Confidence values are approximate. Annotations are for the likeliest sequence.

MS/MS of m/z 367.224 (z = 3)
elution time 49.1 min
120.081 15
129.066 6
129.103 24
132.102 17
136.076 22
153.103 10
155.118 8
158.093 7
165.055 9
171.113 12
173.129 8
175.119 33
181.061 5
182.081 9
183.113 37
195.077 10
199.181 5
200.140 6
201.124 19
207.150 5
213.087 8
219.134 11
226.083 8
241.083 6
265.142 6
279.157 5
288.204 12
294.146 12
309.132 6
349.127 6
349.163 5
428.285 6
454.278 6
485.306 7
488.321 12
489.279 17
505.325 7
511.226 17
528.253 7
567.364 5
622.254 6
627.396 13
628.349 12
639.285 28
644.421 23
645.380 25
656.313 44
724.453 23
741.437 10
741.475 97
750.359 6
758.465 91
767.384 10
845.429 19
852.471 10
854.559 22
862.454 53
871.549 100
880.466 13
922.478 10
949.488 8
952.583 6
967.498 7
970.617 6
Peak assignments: y1 at 175.119 | y5 at 489.279 | y6 at 645.380 | y7 at 758.465 | y8 at 871.549 | y9 at 970.617 | y1-NH3 at 158.093 | y6-NH3 at 628.349 | y7-NH3 at 741.437 | a2 at 201.124
Rank 1: EVLLRAGVSR
Probability: 99%
Next best: none
Modifications: none | Elemental formula: C47H86N16O14 | Calculated monoisotopic mass: 1098.6509 Da | Intensity explained: 30% | Bonds covered: 6 of 9 | Measured neutral mass: 1098.650 Da

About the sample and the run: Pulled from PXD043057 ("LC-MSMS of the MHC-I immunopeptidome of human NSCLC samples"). Sample origin: Homo sapiens. Proteogenomic study of the MHC class I immunopeptidome of primary non-small cell lung cancer tumors, using sample-specific RNA-seq databases to identify MHC I-associated peptides and classify them as mutated or unmutated tumor antigens. All runs are tumor samples from individual patients, some injected twice, with no treatment or control groups. Sample details: material: lung tumor tissue; clinical group: non-small cell lung carcinoma; extract: MHC class I immunoprecipitation (W6/32), eluted peptides. Note that the peptides were measured with no protease digestion. Measurements were performed with orbitrap as the instrument.